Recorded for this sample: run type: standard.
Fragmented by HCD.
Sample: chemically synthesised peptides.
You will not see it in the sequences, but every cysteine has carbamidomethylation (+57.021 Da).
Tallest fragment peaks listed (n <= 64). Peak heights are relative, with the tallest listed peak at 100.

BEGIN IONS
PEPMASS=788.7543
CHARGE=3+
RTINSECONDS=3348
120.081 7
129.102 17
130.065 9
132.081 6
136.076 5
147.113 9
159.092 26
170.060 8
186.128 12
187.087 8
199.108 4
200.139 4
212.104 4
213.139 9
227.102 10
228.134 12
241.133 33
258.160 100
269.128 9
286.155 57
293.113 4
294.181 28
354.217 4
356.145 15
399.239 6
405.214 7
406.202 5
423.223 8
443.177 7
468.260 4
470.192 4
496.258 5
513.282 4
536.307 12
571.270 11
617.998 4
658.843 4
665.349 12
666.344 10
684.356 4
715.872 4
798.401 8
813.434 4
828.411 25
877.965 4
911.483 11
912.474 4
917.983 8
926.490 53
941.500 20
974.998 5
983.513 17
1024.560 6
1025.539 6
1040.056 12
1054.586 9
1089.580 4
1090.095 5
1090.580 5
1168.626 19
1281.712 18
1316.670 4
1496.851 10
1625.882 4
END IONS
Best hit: WVINPEESKLNILYELEFK
Certainty: 0.99
Mods: none | Formula: C112H170N24O32 | Theoretical neutral mass: 2363.2413 Da | Mass error: -0.1 ppm | Neutral mass: 2363.241 Da | Stretches of unproven order: E7-K9
Assignments:
- y1+, 147.113
- y2+, 294.181
- y3+, 423.223
- y4+, 536.307
- y5+, 665.349
- y6+, 828.411
- y7+, 941.500
- y8+, 1054.586
- y9+, 1168.626
- y10+, 1281.712
- y13+, 1625.882
- y14++, 877.965
- y15++, 926.490
- y16++, 983.513
- y17++, 1040.056
- y18++, 1089.580
- b2+, 286.155
- b3+, 399.239
- b4+, 513.282
- y1-H2O+, 129.102
- y3-H2O+, 405.214
- y15-NH3++, 917.983
- y16-NH3++, 974.998
- b4-NH3+, 496.258
- a2+, 258.160
- internal PE-CO, 199.108
- internal IN-CO, 200.139
- internal NP, 212.104
- internal PE, 227.102
- internal IN, 228.134
- internal YE, 293.113
- internal PEE, 356.145
- internal PEES, 443.177
- internal NPEE, 470.192
- internal PEESK, 571.270
- internal PEESKL, 684.356
- F immonium, 120.081
- Y immonium, 136.076
- W immonium, 159.092